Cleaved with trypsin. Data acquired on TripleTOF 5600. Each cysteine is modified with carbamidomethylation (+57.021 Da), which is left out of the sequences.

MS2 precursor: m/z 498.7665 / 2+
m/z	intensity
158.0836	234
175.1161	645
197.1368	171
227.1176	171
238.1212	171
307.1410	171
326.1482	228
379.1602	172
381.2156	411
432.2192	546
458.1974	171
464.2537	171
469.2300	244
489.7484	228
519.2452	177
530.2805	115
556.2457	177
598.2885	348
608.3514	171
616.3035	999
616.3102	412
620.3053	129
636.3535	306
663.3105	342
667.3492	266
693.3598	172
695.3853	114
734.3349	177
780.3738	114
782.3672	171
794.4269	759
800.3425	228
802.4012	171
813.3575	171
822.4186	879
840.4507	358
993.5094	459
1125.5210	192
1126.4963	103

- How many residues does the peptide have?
  9 residues.

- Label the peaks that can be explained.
    175.1161 y1+
  432.2192 y4+
  519.2452 y5+
  616.3035 y6+
  636.3535 b6+
  693.3598 b7+
  822.4186 b8+
  598.2885 y6-H2O+
  608.3514 a6+

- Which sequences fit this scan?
  1. [-17.0265]-QLRPSAGER [0.99]

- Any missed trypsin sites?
  No missed sites.

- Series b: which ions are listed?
  b6, b7 and b8.

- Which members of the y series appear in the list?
  y1, y4, y5 and y6.